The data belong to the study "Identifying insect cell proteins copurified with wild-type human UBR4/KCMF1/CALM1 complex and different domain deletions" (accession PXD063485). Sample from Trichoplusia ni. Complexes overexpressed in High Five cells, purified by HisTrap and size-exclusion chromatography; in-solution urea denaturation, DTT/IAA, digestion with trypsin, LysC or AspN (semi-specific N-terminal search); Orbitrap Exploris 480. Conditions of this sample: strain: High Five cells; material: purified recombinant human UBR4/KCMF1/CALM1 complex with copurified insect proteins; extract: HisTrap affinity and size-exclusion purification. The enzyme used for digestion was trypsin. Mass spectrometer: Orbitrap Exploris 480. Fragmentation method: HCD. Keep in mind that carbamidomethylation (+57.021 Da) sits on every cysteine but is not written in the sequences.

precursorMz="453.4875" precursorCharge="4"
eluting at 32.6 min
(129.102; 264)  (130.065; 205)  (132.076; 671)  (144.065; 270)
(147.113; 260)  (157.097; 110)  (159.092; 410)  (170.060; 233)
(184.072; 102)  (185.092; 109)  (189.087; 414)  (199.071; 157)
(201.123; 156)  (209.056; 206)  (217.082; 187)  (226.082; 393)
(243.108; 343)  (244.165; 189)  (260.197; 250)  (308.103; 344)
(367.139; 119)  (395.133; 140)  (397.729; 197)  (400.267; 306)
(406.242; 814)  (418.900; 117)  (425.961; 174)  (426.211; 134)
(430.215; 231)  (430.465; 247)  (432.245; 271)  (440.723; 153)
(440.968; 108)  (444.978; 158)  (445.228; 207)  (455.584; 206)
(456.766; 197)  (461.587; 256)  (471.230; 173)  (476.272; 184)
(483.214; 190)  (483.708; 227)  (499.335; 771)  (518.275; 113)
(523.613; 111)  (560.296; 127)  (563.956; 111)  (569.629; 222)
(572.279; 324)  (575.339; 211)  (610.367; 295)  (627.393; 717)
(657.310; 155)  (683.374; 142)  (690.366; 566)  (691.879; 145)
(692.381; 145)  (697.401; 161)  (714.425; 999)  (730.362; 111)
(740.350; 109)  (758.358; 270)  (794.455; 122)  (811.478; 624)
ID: NQWQRGETPSQVRPK, probability 99%
Modifications: none; Precursor mass error: -1.4 ppm; Intensity explained: 49%; Residues whose order the peaks leave open: N1-Q2, R5-E7
What each peak is: 147.113 is y1; 244.165 is y2; 400.267 is y3; 499.335 is y4; 627.393 is y5; 714.425 is y6; 811.478 is y7; 406.242 is y7++; 456.766 is y8++; 418.900 is y11+++; 691.879 is y12++; 461.587 is y12+++; 523.613 is y13+++; 243.108 is b2; 129.102 is y1-H2O; 610.367 is y5-NH3; 697.401 is y6-NH3; 794.455 is y7-NH3; 397.729 is y7-NH3++; 226.082 is b2-NH3; 157.097 is PS-CO internal; 185.092 is PS internal; 471.230 is QRGE internal; 159.092 is immonium W; 692.381 is y12++ isotope